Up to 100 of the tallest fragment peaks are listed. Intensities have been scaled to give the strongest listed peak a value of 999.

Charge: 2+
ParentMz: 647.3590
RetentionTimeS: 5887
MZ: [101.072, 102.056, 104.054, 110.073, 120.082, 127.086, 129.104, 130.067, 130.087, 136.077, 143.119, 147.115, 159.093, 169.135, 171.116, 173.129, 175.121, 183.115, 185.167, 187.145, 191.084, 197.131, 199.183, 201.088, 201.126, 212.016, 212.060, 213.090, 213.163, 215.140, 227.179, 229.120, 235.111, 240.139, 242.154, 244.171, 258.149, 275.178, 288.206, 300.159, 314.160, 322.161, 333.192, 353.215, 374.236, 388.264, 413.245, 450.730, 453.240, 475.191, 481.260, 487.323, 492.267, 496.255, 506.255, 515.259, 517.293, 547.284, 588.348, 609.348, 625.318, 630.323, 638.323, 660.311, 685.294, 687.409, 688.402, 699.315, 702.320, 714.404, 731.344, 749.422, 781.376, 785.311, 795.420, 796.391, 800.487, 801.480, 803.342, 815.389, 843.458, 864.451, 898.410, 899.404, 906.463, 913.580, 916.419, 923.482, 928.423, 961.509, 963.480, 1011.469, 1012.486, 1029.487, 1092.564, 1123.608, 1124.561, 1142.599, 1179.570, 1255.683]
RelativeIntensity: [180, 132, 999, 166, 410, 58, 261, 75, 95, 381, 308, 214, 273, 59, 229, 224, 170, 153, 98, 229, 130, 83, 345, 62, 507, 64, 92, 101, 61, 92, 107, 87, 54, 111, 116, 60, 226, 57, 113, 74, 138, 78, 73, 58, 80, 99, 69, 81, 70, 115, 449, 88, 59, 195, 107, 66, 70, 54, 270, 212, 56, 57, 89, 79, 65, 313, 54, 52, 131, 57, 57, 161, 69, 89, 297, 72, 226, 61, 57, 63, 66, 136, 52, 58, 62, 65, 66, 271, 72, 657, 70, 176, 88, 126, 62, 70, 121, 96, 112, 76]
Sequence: GLSLQWLYSAR
Match confidence: 0.99
PTMs: none
From protein: Transferrin receptor protein 1 (TFRC, P02786)
Protein positions: 636-646
Organism: Homo sapiens
Cleavage: one end was not made by the enzyme
Assignments: 961.509 (b8) | 136.077 (Y immonium) | 143.119 (a2) | 795.420 (y6) | 159.093 (W immonium) | 923.482 (y7) | 171.116 (b2) | 258.149 (b3) | 609.348 (y5) | 496.255 (y4) | 101.072 (Q immonium) | 175.121 (y1) | 240.139 (b3-H2O) | 333.192 (y3) | 1123.608 (y9) | 453.240 (y7-H2O^2+) | 906.463 (y7-NH3) | 353.215 (b4-H2O)

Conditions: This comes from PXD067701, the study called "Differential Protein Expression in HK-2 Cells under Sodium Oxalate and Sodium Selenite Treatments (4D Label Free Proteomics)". The sample is from Homo sapiens. Experimental condition: strain: HK-2; material: cells. Digestion: trypsin. For these measurements the instrument was Q Exactive and fragmentation was done by HCD.